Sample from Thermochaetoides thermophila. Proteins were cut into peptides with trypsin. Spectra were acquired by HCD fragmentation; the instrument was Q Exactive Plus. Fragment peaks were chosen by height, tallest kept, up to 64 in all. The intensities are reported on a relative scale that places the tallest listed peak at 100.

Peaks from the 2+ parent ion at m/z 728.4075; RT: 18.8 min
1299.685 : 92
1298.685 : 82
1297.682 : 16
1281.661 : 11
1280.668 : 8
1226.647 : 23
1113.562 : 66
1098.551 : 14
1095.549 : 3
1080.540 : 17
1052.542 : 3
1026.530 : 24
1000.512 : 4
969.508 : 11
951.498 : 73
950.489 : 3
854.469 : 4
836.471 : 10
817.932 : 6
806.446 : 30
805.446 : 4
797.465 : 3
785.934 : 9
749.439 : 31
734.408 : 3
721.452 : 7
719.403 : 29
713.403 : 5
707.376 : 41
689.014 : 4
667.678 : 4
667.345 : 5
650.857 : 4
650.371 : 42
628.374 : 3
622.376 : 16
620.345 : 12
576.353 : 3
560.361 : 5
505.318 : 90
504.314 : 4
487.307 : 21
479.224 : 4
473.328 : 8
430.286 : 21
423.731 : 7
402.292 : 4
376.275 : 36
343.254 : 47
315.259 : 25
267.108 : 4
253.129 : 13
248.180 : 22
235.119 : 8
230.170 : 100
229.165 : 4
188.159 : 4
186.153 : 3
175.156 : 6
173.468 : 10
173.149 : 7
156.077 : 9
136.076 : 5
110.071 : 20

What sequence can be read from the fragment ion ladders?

In neutral form, the 2+ precursor at m/z 728.4075 has a mass of 1454.800 Da.

y ions: C-terminus first, starting mass water plus a proton (19.018):
y1 376.275: +357.257 = K(+229.16)
y2 505.318: +129.043 = E
y3 620.345: +115.027 = D
y4 707.376: +87.031 = S
y5 806.446: +99.070 = V
y6 969.508: +163.062 = Y
y7 1026.530: +57.022 = G
y8 1113.562: +87.032 = S
Remaining mass between the last y ion and MH+: 342.25 = L/I with the terminal +229.16

b series, N-terminal end first, starting from the mass of a proton (1.007):
b1 343.254: +342.247 = L/I with the terminal +229.16
b2 430.286: +87.032 = S
b3 487.307: +57.021 = G
b4 650.371: +163.064 = Y
b5 749.439: +99.068 = V
b6 836.471: +87.032 = S
b7 951.498: +115.027 = D
b8 1080.540: +129.042 = E
(MH+ - H2O) less the final b ion: 357.26 = K(+229.16)

matched_peptide = (tmt)-LSGYVSDEK(tmt); calculated_mass = 1454.802 Da. The mass differences alone cannot distinguish L from I.

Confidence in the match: 0.99
What each peak is: y1 (376.275), y2 (505.318), y3 (620.345), y4 (707.376), y5 (806.446), y6 (969.508), y7 (1026.530), y8 (1113.562), b1 (343.254), b2 (430.286), b3 (487.307), b4 (650.371), b5 (749.439), b6 (836.471), b7 (951.498), b8 (1080.540), y8-H2O (1095.549), a1 (315.259), a2 (402.292), a4 (622.376), a8 (1052.542), p-H2O 2+ (719.403), imm(Y) (136.076), cleaved tag (230.170)